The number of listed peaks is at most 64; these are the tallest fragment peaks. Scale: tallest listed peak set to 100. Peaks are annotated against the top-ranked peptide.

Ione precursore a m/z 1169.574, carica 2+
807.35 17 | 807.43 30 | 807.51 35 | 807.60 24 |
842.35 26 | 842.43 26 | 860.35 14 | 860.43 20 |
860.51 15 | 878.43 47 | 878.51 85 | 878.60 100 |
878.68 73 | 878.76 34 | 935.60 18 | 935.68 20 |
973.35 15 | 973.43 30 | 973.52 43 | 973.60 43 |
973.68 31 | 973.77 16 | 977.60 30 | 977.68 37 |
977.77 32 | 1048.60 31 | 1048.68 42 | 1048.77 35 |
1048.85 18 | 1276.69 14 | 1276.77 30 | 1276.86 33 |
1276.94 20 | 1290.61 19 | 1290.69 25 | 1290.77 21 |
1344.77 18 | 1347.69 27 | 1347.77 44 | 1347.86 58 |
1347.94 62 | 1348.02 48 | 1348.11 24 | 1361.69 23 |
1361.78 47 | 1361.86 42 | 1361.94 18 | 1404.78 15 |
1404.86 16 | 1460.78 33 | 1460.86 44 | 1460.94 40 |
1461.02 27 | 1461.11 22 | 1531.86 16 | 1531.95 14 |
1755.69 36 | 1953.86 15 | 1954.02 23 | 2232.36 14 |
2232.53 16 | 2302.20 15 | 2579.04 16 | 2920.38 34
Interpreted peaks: 807.51: y7, 860.43: b8-H2O, 878.43: b8, 878.68: y8, 973.60: b9-H2O, 977.68: y9, 1048.68: y10, 1276.86: y12, 1290.69: b12, 1347.94: y13, 1361.78: b13, 1460.94: y14, 1531.86: b15
Ranked matches: {"(cam)-SGETEDTTIADLAVAFNTGQIK": "35%"}
Neutral mass: 2337.133 Da

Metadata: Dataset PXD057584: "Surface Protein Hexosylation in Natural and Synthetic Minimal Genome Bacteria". The study's record names Mycoplasmoides genitalium G37 and Mycoplasma mycoides subsp. capri str. GM12. Digestion enzyme: trypsin. Run on LTQ Orbitrap Velos Pro. Fragments were measured at unit resolution, so match them within 0.5 m/z.